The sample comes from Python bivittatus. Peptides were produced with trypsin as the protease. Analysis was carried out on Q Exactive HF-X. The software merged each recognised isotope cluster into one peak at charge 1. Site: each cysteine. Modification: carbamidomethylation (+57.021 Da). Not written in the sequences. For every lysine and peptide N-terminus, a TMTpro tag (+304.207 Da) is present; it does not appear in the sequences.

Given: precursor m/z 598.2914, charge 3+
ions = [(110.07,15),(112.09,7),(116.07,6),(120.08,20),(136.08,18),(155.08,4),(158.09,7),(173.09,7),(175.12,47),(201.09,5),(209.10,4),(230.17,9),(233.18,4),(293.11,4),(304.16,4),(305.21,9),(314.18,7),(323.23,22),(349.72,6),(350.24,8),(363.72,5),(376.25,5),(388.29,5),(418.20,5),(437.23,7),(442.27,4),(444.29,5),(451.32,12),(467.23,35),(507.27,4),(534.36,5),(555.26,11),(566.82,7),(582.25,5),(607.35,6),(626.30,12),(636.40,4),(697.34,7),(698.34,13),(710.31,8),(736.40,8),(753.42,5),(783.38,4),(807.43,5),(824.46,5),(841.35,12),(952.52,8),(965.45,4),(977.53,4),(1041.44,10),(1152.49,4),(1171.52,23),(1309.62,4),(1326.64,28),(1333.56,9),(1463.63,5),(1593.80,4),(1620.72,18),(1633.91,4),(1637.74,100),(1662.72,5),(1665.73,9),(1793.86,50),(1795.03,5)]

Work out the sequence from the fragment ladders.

The precursor is at m/z 598.2914, its charge is 3+, and its neutral mass is 1791.852 Da.

From the C-terminus, the y series, with water plus one proton (19.018) as its origin:
y1 175.12: +156.10 = R
y2 304.16: +129.04 = E
y3 467.23: +163.07 = Y
y4 582.25: +115.02 = D
y5 710.31: +128.06 = Q
y6 841.35: +131.04 = M
Remainder from the last y ion to MH+: 951.51 = an unresolved gap

b series (read from the N-terminus; start 1.007, a proton):
b 753.42: +752.41 = an unresolved gap
b 824.46: +71.04 = A
b 952.52: +128.06 = Q
b 1326.64: +374.12 = an unresolved gap
Whole peptide (MH+, less water) minus the last b ion: 448.21 = an unresolved gap

The steps fix [752.41]AQMQDYER, where a mass stands for residues that they leave open.

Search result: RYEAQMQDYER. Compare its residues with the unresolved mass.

[+304.2071]-RYE accounts for the 752.41 gap (calc. 752.414).
Total: 1791.853 Da calculated, 1791.852 Da from the precursor.

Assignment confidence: 99%
Fragment annotation:
mz,ion
112.09,immonium R-NH3
136.08,immonium Y
158.09,y1-NH3+
175.12,y1+
304.16,y2+
305.21,tag ion
467.23,y3+
582.25,y4+
607.35,b2-NH3+
710.31,y5+
736.40,b3-NH3+
753.42,b3+
807.43,b4-NH3+
824.46,b4+
841.35,y6+
952.52,b5+
1309.62,b8-NH3+
1326.64,b8+